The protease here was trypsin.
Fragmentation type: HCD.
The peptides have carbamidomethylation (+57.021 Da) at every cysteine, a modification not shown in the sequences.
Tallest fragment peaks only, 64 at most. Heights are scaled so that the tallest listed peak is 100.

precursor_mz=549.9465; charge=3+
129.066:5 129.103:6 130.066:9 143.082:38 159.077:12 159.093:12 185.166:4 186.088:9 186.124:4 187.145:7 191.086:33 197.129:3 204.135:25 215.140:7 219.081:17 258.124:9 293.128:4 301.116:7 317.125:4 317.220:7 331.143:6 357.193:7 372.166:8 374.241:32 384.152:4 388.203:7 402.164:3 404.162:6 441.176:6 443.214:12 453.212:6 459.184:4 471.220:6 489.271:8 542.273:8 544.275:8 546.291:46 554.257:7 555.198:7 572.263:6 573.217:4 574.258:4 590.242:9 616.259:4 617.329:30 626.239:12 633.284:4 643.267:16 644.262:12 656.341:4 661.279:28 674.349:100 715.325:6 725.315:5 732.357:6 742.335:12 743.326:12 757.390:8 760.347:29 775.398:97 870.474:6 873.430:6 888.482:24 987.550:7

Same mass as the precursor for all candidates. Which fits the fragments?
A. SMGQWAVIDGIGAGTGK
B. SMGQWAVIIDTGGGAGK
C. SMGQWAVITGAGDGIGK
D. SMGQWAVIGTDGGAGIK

SMGQWAVITGAGDGIGK, choice C. b and y ion matches: 11 for A, 11 for B, 17 for C and 12 for D.

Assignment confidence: confident, 99%
Annotated peaks: 129.066 is internal-GA; 129.103 is y1-H2O; 159.077 is internal-TG; 159.093 is Imm-W; 186.088 is internal-GQ; 186.124 is y2-H2O; 187.145 is internal-IT-CO; 191.086 is a2; 197.129 is internal-IT-H2O; 204.135 is y2; 215.140 is internal-IT; 219.081 is b2; 258.124 is internal-WA; 301.116 is internal-GAGD; 317.220 is y3; 357.193 is internal-WAV; 372.166 is internal-GQW; 374.241 is y4; 388.203 is y9++; 404.162 is b4; 489.271 is y5; 544.275 is precursor-NH3+++; 546.291 is y6; 573.217 is b5-NH3; 590.242 is b5; 617.329 is y7; 633.284 is a6; 643.267 is b6-H2O; 656.341 is y8-H2O; 661.279 is b6; 674.349 is y8; 732.357 is a7; 742.335 is b7-H2O; 743.326 is b7-NH3; 757.390 is y9-H2O; 760.347 is b7; 775.398 is y9; 870.474 is y10-H2O; 873.430 is b8; 888.482 is y10; 987.550 is y11